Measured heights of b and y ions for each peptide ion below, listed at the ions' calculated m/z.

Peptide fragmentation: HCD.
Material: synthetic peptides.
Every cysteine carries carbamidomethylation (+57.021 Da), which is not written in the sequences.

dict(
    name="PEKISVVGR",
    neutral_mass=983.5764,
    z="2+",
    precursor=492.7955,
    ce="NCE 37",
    mass=np.array([175.1190,227.1026,232.1404,331.2088,355.1976,379.7478,517.3093,630.3933,758.4883,887.5309]),
    intensity=np.array([959,287,126,125,146,70,999,749,483,317]),
    annotation=["y1+","b2+","y2+","y3+","b3+","y7++","y5+","y6+","y7+","y8+"]
)

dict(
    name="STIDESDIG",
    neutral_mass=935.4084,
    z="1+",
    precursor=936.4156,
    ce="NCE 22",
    mass=np.array([189.0870,189.1234,302.1711,391.1823,417.1980,520.2249,546.2406,633.2726,635.2519,748.2996,861.3836]),
    intensity=np.array([20,7,15,15,117,44,273,135,69,999,729]),
    annotation=["b2+","y2+","b3+","y4+","b4+","y5+","b5+","b6+","y6+","b7+","b8+"]
)

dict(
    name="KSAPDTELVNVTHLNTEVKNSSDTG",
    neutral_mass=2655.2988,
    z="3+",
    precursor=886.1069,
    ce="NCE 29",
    mass=np.array([177.0870,216.1343,287.1714,499.2511,528.2720,580.2209,628.3301,696.8595,701.3339,708.3159,729.3414,751.8577,753.4016,807.3843,810.4230,842.4254,858.4134,925.4681,941.4938,964.4896,975.0024,1055.5367,1151.5175,1154.6052,1185.5746,1255.6528,1264.6016,1264.6091]),
    intensity=np.array([170,205,635,345,244,239,192,667,580,814,221,167,371,503,999,442,213,920,312,203,775,365,579,246,646,428,704,704]),
    annotation=["y2+","b2+","b3+","b5+","b10++","y6+","b12++","b13++","y13++","y7+","b7+","y14++","b14++","y8+","b15++","b8+","y16++","b17++","b9+","y18++","b18++","b10+","y11+","b11+","y22++","b12+","y12+","y24++"]
)

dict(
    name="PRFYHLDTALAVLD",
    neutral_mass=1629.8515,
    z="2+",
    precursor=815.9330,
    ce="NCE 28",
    mass=np.array([247.1288,346.1973,417.2344,465.2350,515.7589,551.2775,607.8195,643.3380,692.8723,701.3518,749.4142,814.4359,929.4628,1101.5476,1214.6317,1285.6688]),
    intensity=np.array([69,19,14,15,41,242,383,999,503,23,110,39,19,30,36,69]),
    annotation=["y2+","y3+","y4+","b7++","b8++","b9++","b10++","b11++","b12++","b5+","b13++","b6+","b7+","b9+","b10+","b11+"]
)

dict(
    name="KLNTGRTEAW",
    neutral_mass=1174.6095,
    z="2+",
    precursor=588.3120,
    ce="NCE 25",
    mass=np.array([205.0972,242.1863,276.1343,356.2292,386.2272,405.1768,450.7485,457.2769,467.7225,486.2671,506.2245,524.2645,662.3256,670.3995,719.3471,771.4471,820.3948,900.4897,934.4377,971.5269,1047.5217]),
    intensity=np.array([233,275,139,78,13,10,302,44,18,791,15,54,24,30,186,15,235,83,999,140,739]),
    annotation=["y1+","b2+","y2+","b3+","b7++","y3+","b8++","b4+","y8++","b9++","y4+","y9++","y5+","b6+","y6+","b7+","y7+","b8+","y8+","b9+","y9+"]
)